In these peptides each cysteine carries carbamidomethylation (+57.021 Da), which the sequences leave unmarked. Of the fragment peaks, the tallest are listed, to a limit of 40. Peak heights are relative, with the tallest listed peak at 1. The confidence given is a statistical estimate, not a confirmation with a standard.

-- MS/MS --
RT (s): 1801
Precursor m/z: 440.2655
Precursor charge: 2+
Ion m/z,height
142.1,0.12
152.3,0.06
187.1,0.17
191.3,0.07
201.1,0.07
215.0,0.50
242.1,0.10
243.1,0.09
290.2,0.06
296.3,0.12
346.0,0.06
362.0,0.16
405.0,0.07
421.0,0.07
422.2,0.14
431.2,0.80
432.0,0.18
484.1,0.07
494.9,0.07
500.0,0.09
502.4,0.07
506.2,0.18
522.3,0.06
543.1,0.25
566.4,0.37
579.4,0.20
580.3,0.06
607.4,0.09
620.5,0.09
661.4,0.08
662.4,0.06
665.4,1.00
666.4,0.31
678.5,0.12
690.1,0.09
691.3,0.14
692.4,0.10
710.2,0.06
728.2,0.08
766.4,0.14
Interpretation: LTVNEAVK(+6) (45%)
Peak assignments:
mz,ion
187.1,a2
215.0,b2
296.3,b3-H2O
431.2,precursor-H2O²⁺
566.4,y5
665.4,y6
666.4,y6 M+1
710.2,b7-NH3
766.4,y7

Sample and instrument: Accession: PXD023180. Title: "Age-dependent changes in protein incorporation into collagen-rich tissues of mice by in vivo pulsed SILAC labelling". Source species: Mus musculus. Experimental condition: treatment: pulsed SILAC heavy lysine diet. The digest was prepared with trypsin. Fragmentation technique: CID. Low-resolution MS/MS; allow 0.5 m/z on fragment masses.